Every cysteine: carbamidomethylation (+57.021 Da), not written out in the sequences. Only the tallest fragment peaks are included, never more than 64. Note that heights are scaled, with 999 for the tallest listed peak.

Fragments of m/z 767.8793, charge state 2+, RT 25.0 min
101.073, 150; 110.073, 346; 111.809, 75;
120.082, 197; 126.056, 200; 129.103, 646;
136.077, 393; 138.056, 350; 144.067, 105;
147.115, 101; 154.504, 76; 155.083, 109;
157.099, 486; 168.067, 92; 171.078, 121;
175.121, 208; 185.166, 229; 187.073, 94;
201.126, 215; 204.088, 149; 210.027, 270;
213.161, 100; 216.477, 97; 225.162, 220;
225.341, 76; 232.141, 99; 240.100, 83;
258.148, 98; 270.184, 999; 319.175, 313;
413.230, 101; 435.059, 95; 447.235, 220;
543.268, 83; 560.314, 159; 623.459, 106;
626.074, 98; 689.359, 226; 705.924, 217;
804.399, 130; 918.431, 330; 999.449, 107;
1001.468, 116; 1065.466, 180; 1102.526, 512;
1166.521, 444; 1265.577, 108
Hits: {"GVLVTM(ox)NDEIQSGR": "very high, 99%"}
Modified residues: oxidation on M6 | Calculated mass: 1533.7457 Da | Error: -1.1 ppm | Backbone bonds with an ion: 12 of 13 | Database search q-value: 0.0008 | Measured neutral mass: 1533.744 Da
Assigned peaks:
101.073, 150 <imm. Q>; 110.073, 346 <unassigned>; 111.809, 75 <unassigned>;
120.082, 197 <unassigned>; 126.056, 200 <unassigned>; 129.103, 646 <a2>;
136.077, 393 <unassigned>; 138.056, 350 <unassigned>; 144.067, 105 <unassigned>;
147.115, 101 <unassigned>; 154.504, 76 <unassigned>; 155.083, 109 <unassigned>;
157.099, 486 <b2>; 168.067, 92 <unassigned>; 171.078, 121 <unassigned>;
175.121, 208 <y1>; 185.166, 229 <VL-CO internal>; 187.073, 94 <unassigned>;
201.126, 215 <VT internal>; 204.088, 149 <unassigned>; 210.027, 270 <unassigned>;
213.161, 100 <VL internal>; 216.477, 97 <unassigned>; 225.162, 220 <unassigned>;
225.341, 76 <unassigned>; 232.141, 99 <y2>; 240.100, 83 <unassigned>;
258.148, 98 <unassigned>; 270.184, 999 <b3>; 319.175, 313 <y3>;
413.230, 101 <unassigned>; 435.059, 95 <unassigned>; 447.235, 220 <y4>;
543.268, 83 <unassigned>; 560.314, 159 <y5>; 623.459, 106 <unassigned>;
626.074, 98 <unassigned>; 689.359, 226 <y6>; 705.924, 217 <unassigned>;
804.399, 130 <y7>; 918.431, 330 <y8>; 999.449, 107 <unassigned>;
1001.468, 116 <y9-CH4SO>; 1065.466, 180 <y9>; 1102.526, 512 <y10-CH4SO>;
1166.521, 444 <y10>; 1265.577, 108 <y11>

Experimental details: Protease: trypsin. These are HCD spectra acquired on Q Exactive HF.